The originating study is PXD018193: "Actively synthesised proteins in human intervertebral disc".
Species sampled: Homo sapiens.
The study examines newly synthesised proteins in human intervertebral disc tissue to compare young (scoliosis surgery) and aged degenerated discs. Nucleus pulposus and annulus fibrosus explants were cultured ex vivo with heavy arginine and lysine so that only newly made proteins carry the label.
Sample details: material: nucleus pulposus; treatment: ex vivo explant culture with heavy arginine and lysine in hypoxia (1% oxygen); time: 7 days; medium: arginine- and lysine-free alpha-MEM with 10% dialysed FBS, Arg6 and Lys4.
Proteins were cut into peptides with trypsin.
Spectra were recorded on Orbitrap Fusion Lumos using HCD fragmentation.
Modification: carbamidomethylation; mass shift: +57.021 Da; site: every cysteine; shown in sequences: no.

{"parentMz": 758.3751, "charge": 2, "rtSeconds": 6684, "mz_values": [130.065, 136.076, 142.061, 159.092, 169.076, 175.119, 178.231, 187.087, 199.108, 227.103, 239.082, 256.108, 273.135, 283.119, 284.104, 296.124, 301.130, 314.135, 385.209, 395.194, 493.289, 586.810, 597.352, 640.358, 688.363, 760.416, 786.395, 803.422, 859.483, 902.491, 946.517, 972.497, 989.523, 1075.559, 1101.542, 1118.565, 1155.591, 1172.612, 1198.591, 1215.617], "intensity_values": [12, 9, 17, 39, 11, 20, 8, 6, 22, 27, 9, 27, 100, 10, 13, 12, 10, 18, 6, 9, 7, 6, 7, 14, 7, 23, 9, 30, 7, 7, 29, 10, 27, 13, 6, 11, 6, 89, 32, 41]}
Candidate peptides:
#1 NWPESVYFFK(carb)R 85%
Modifications: carbamylation on K10 | Error: +3.3 ppm | Backbone bonds with an ion: 8 of 10 | From protein: Proteoglycan 4 (PRG4, Q92954) | Position in protein: 1254-1264 | Protein's organism: Homo sapiens | Stretches of unproven order: N1-W2, F9-K10
Interpreted peaks:
175.119	y1
493.289	y3
640.358	y4
803.422	y5
902.491	y6
989.523	y7
1118.565	y8
1215.617	y9
301.130	b2
786.395	y5-17
972.497	y7-17
1101.542	y8-17
1198.591	y9-17
283.119	b2-18
284.104	b2-17
273.135	a2
199.108	internal PE-28
227.103	internal PE
296.124	internal PES-18
314.135	internal PES
136.076	imm(Y)
159.092	imm(W)